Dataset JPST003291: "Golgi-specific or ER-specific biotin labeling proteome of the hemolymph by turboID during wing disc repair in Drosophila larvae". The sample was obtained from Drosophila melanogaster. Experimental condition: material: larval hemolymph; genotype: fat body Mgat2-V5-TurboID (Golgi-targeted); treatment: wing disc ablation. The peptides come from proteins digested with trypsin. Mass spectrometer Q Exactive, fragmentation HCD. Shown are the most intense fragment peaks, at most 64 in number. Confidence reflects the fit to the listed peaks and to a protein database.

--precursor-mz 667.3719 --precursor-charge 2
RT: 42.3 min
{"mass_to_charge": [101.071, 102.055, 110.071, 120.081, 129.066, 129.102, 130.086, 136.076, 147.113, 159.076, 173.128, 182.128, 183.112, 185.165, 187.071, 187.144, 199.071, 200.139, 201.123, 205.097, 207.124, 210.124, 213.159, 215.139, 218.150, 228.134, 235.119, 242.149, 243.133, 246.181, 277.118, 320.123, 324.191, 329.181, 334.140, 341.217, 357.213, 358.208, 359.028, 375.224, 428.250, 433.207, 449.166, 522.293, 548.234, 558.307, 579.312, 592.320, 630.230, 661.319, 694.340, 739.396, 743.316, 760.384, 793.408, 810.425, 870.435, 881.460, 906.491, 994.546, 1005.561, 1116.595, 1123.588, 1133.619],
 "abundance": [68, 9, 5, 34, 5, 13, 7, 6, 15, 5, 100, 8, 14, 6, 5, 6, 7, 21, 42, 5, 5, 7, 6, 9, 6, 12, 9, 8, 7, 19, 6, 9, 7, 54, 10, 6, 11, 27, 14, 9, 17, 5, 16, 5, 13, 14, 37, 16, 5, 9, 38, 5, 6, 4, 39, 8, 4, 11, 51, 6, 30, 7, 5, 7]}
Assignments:
m/z 147.113: y1 +K
m/z 246.181: y2 +V
m/z 375.224: y3 +E
m/z 522.293: y4 +F
m/z 579.312: y5 +G
m/z 694.340: y6 +D
m/z 793.408: y7 +V
m/z 906.491: y8 +L
m/z 1005.561: y9 +V
m/z 1133.619: y10 +Q
m/z 201.123: b2 +SL
m/z 329.181: b3 +Q
m/z 428.250: b4 +V
m/z 129.102: y1-H2O
m/z 130.086: y1-NH3
m/z 357.213: y3-H2O
m/z 1116.595: y10-NH3
m/z 558.307: y10-H2O++
m/z 183.112: b2-H2O
m/z 173.128: a2
m/z 185.165: int VL-CO
m/z 200.139: int QV-CO
m/z 205.097: int GF
m/z 213.159: int VL
m/z 228.134: int QV
m/z 242.149: int LQ
m/z 277.118: int FE
m/z 320.123: int DGF
m/z 334.140: int GFE
m/z 341.217: int LQV
m/z 433.207: int GFEV
m/z 449.166: int DGFE
m/z 101.071: imm(Q)
m/z 102.055: imm(E)
m/z 120.081: imm(F)
Candidate: SLQVLVDGFEVK (0.99)
Modified residues: none
Theoretical neutral mass: 1332.7289 Da
Error: +0.2 ppm
Precursor neutral mass: 1332.729 Da
Apparently also in the isolation window: QSDSETLLELAAFPHPNK [z=3] - y3 358.208, y5 592.320, y7 810.425, y8 881.460, y9 994.546, y10 1123.588